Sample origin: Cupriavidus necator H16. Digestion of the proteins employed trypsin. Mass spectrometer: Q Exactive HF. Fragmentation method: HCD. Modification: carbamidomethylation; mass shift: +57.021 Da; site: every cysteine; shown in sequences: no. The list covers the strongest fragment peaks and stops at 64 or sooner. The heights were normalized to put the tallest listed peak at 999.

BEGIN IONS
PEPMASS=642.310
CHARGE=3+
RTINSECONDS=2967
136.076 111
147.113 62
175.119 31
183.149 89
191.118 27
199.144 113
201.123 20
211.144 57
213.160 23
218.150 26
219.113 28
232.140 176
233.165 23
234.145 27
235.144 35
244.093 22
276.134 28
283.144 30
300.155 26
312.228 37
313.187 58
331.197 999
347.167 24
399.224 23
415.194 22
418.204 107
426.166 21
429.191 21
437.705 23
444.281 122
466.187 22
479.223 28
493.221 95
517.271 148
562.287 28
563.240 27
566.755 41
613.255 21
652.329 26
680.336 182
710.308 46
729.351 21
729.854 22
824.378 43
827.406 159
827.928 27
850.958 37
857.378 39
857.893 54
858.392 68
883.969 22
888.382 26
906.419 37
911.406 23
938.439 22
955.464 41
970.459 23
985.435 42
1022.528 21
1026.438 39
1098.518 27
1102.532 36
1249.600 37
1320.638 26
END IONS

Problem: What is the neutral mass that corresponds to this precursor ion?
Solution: It is 1923.908 Da, since (m/z − 1.00728) × 3 gives that value.

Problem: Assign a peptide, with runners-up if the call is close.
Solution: LPPCHAFFQFYVADGR
Reliability: confident, 99%

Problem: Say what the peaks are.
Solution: 136.08: imm. Y; 175.12: y1; 183.15: a2; 211.14: b2; 232.14: y2; 244.09: internal ADG; 347.17: y3; 418.20: y4; 466.19: internal PCHA; 517.27: y5; 563.24: internal PPCHA; 613.26: internal PCHAF; 680.34: y6; 710.31: internal PPCHAF; 729.35: y12 2+; 729.85: y12 2+ 13C; 827.41: y7; 857.89: y14 2+; 858.39: y14 2+ 13C; 906.42: y15 2+; 938.44: y8-NH3; 955.46: y8; 970.46: b8; 1098.52: b9; 1102.53: y9; 1249.60: y10; 1320.64: y11

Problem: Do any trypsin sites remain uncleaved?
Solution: No missed cleavages.

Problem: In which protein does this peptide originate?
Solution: Thymidylate synthase (thyA, Q0K889), residues 143 to 158.

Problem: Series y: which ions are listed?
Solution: y1, y2, y3, y4, y5, y6, y7, y8, y9, y10, y11, y12, y14 and y15.

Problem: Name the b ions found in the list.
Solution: b2, b8 and b9.